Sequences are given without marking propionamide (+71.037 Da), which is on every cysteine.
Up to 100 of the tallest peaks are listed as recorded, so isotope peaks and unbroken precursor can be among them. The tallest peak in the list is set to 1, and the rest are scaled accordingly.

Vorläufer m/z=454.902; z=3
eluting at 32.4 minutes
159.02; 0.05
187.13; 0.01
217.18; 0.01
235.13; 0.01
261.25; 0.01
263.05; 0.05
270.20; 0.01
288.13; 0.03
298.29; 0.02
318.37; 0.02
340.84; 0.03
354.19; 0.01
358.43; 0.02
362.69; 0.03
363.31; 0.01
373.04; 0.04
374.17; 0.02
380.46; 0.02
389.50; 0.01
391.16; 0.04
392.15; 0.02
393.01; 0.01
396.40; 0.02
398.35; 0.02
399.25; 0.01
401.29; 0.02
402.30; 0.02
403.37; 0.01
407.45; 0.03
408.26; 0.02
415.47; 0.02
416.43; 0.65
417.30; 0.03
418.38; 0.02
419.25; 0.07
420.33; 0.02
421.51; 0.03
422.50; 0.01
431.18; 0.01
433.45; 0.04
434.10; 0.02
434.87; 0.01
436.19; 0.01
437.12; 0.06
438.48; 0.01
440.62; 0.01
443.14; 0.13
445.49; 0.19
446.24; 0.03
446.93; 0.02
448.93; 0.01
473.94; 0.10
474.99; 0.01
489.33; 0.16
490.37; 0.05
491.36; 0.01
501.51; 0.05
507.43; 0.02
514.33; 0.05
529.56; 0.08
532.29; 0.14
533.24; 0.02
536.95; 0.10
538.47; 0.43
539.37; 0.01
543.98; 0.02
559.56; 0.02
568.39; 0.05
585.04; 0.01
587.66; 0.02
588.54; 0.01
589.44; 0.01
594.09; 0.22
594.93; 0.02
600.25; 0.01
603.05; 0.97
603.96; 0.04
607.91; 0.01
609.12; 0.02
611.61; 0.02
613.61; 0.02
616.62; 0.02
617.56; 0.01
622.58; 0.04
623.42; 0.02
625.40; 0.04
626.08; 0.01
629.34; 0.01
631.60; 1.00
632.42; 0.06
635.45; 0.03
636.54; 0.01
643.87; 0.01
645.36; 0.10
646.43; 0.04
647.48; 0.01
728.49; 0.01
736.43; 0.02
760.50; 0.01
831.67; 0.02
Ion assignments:
635.45 → y5
416.43 → y7^2+
473.94 → y8^2+
538.47 → y9^2+
603.05 → y10^2+
631.60 → y11^2+
159.02 → b2
288.13 → b3
532.29 → b5
391.16 → y3-NH3
489.33 → y4-H2O
594.09 → y10-H2O^2+
490.37 → y4-H2O isotope
533.24 → b5 isotope
636.54 → y5 isotope
Peptide: TGEEDPVKVFNK
Assignment confidence: 0.99
Modified residues: none | Elemental formula: C60H95N15O21 | Calculated monoisotopic mass: 1361.6827 Da | Measured neutral mass: 1361.684 Da

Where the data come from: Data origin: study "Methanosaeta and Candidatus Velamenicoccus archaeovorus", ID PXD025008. Experimental condition: run type: fraction series; organism: Methanosaeta and Candidatus Velamenicoccus archaeovorus (enrichment culture); material: cells; medium: methanogenic medium with limonene as carbon source; extract: 10 000 S pellet (10kS cells); fraction: gel slice 10. Protease used: trypsin. How were the spectra acquired? On LTQ Orbitrap Velos, using CID. Fragment m/z values are accurate only to about 0.5.